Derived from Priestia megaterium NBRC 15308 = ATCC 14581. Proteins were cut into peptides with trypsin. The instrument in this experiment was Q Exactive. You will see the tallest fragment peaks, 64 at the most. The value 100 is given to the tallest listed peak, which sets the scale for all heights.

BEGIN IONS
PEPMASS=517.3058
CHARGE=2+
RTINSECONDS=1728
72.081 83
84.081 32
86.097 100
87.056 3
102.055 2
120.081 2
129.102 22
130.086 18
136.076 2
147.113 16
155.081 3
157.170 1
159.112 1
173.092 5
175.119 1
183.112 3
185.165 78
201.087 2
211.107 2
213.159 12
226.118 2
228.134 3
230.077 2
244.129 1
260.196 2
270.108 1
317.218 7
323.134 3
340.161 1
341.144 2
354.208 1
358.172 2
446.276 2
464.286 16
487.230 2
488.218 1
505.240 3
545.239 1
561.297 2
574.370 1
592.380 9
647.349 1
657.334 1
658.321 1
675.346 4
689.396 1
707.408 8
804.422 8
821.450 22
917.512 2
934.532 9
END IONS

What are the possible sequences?
VLNDKFGLK (confident)

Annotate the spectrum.
72.081 -> immonium V | 84.081 -> immonium K-NH3 | 86.097 -> immonium L/I | 87.056 -> immonium N | 120.081 -> immonium F | 129.102 -> y1-H2O+ | 130.086 -> y1-NH3+ | 147.113 -> y1+ | 185.165 -> a2+ | 213.159 -> b2+ | 228.134 -> int. LN | 230.077 -> int. ND | 244.129 -> int. DK | 260.196 -> y2+ | 317.218 -> y3+ | 354.208 -> y6++ | 358.172 -> int. NDK | 446.276 -> y4-H2O+ | 464.286 -> y4+ | 505.240 -> int. NDKF | 592.380 -> y5+ | 689.396 -> y6-H2O+ | 707.408 -> y6+ | 804.422 -> y7-NH3+ | 821.450 -> y7+ | 917.512 -> y8-NH3+ | 934.532 -> y8+

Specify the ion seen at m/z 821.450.
The peak at m/z 821.450 is assigned to y7+, which represents the last 7 residues (NDKFGLK), charge 1+.

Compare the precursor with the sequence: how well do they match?
Error in ppm: +0.3 (calculated m/z 517.3057).

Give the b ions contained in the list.
b2.

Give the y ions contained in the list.
y1, y2, y3, y4, y5, y6, y7 and y8.